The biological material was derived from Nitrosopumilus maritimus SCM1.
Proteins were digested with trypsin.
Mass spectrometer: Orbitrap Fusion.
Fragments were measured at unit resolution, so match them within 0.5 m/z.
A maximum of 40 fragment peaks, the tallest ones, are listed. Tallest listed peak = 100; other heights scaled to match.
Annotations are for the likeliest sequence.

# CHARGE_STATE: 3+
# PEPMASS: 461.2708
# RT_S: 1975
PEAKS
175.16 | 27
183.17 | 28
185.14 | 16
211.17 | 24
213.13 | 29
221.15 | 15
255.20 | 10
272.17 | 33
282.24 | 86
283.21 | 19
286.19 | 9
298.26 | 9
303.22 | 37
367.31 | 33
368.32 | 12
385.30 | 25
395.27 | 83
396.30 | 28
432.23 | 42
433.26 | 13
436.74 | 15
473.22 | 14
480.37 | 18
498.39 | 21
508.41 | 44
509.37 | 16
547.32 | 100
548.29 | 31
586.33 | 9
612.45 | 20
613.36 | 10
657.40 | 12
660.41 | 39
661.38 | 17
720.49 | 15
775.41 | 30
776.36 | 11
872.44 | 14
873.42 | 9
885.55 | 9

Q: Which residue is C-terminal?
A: R, that is, arginine.

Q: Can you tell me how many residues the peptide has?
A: Number of residues: 12.

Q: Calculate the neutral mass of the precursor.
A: Applying (m/z − 1.00728) × 3 yields 1380.791 Da.

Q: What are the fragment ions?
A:
  175.16 y1+
  272.17 y2+
  385.30 y3+
  498.39 y4+
  612.45 y5+
  473.22 b4+
  586.33 b5+
  657.40 b6+
  255.20 y2-NH3+
  367.31 y3-H2O+
  480.37 y4-H2O+
  221.15 a2+
  368.32 y3-H2O+ M+1
  613.36 y5+ M+1

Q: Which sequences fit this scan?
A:
1. TFSHIAINILPR (high)

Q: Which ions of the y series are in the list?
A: y1, y2, y3, y4 and y5.

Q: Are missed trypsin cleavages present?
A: The peptide contains none.